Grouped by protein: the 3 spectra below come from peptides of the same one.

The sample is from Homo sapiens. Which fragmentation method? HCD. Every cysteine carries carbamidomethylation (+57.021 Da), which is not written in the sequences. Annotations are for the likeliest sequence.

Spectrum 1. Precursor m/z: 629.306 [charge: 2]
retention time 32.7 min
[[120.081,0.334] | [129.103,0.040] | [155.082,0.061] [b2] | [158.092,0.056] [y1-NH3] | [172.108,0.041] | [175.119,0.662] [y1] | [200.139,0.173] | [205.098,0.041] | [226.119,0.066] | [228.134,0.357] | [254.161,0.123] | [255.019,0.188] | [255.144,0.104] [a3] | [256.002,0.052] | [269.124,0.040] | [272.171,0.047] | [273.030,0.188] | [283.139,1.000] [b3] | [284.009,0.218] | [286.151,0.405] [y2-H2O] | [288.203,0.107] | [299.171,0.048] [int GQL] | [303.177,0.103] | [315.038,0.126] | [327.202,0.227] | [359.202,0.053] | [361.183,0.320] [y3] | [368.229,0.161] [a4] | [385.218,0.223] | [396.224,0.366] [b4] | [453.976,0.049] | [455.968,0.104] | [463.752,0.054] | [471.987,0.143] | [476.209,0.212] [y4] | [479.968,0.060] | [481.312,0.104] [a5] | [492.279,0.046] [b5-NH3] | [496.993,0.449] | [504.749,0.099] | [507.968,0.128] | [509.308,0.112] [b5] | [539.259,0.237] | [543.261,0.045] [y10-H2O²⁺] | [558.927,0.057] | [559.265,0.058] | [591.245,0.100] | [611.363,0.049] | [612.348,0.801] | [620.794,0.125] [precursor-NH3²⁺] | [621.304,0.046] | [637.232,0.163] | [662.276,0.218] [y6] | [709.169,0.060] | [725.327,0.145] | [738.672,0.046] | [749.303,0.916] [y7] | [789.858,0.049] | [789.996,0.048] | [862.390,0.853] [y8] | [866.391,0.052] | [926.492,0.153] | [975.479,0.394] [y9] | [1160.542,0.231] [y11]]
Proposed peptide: PGQLLSADDGER
Confidence in the match: very strong

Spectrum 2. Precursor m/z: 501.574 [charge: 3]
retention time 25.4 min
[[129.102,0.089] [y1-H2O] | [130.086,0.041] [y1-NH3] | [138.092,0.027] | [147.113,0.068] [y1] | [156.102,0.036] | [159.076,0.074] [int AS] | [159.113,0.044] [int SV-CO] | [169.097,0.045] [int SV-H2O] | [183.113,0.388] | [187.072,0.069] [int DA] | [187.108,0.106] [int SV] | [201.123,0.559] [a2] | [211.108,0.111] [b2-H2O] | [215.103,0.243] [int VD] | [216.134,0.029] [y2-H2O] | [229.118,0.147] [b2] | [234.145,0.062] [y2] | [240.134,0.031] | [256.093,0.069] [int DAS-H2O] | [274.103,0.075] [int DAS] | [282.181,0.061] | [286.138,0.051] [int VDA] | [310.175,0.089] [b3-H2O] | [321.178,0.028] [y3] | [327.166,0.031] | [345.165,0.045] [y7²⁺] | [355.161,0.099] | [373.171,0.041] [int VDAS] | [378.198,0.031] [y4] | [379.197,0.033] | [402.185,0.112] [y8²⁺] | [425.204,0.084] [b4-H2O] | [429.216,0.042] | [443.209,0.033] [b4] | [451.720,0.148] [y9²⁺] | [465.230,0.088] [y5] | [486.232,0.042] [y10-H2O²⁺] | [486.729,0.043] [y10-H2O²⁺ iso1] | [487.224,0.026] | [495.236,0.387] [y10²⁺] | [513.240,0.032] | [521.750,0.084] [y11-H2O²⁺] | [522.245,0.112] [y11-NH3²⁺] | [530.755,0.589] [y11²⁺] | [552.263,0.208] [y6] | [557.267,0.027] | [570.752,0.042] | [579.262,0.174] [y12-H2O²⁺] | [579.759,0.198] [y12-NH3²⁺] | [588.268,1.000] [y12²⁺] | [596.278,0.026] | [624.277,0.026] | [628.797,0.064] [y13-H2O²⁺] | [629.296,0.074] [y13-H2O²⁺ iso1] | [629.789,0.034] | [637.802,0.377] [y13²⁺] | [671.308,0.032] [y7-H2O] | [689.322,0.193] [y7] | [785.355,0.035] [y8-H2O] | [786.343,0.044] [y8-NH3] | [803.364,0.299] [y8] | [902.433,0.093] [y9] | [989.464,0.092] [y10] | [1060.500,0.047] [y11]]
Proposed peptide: EVVDASVNHSSGSSK
Confidence in the match: very strong

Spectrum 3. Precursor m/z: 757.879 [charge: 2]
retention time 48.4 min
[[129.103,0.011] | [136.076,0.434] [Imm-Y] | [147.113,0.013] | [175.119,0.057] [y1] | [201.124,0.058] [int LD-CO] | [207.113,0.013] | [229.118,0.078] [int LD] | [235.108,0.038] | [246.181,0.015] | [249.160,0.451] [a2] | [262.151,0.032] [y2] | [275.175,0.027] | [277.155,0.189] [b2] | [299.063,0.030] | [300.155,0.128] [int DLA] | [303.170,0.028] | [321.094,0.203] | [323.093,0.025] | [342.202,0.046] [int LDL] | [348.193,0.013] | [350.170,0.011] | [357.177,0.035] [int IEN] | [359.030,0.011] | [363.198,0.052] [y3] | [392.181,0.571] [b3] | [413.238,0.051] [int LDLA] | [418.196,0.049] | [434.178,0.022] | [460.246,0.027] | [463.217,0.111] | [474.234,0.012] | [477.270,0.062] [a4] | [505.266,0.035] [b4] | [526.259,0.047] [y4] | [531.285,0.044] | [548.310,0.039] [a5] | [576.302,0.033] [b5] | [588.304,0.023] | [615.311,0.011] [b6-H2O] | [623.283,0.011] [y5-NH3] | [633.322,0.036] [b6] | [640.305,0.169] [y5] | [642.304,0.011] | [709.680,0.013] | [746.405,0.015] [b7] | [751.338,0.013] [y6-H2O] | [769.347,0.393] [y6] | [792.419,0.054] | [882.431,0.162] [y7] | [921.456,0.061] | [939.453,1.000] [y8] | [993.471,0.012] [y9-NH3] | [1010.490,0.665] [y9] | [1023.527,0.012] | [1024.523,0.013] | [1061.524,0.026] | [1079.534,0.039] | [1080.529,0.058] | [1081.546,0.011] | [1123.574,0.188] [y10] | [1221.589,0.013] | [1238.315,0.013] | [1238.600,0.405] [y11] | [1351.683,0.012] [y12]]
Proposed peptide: YLDLAGIENYTSR
Confidence in the match: very strong

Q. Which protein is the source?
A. Protein naked cuticle homolog 2 (NKD2, Q969F2).

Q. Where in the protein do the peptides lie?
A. PGQLLSADDGER (81-92), EVVDASVNHSSGSSK (153-167), YLDLAGIENYTSR (247-259).

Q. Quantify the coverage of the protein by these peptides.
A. Coverage = 40/451 residues = 9%.